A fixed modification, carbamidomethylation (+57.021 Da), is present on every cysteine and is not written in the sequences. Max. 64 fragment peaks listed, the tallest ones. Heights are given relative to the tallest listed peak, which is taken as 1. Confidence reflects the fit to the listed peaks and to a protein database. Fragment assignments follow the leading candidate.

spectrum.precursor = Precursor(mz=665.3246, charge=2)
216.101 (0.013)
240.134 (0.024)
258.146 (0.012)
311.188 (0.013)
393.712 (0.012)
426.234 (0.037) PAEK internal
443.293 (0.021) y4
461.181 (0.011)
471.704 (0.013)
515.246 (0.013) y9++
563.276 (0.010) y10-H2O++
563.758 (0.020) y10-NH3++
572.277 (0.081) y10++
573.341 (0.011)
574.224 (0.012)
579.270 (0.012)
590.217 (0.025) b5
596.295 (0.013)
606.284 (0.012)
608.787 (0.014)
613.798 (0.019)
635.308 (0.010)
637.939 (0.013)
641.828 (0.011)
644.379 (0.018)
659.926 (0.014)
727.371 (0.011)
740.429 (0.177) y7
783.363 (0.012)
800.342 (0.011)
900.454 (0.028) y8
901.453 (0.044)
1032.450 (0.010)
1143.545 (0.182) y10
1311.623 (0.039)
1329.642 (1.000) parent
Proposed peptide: SVNECPAEKPAK
How sure: 0.90
PTMs: only the fixed ones
Molecular formula: C55H92N16O20S
Calculated monoisotopic mass: 1328.6395 Da
Bonds covered: 5 of 11
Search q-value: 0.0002
Organism: Akkermansia muciniphila
Observed mass: 1328.635 Da
Termini: one end was not made by the enzyme
Order not shown by the fragments: S1-V2, P6-E8, K9-K12

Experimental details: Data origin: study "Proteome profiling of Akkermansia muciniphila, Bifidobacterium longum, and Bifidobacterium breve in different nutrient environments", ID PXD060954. Taxon: Akkermansia muciniphila ATCC BAA-835. Protein digestion was performed with trypsin. Analysis was carried out on timsTOF Pro.